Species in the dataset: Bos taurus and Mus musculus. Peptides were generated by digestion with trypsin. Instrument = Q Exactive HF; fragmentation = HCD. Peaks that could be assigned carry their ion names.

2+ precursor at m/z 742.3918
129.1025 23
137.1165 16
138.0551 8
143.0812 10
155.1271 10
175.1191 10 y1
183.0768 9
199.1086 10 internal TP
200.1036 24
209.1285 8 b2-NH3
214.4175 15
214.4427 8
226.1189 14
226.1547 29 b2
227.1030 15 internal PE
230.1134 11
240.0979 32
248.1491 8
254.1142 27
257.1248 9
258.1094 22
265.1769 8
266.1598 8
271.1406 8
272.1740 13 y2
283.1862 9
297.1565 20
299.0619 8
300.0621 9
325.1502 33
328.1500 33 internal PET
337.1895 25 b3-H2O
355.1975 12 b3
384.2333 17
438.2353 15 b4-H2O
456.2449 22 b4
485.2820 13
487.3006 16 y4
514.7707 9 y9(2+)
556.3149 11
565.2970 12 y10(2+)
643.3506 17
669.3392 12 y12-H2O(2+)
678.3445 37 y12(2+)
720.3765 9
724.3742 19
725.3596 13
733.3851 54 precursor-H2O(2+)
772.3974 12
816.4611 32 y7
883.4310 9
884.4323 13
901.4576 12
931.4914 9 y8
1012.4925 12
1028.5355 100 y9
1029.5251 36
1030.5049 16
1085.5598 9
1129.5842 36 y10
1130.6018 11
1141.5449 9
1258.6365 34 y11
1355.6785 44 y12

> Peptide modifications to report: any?
No, none.

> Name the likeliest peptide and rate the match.
KPETPDSLESKPR (firm, 99%)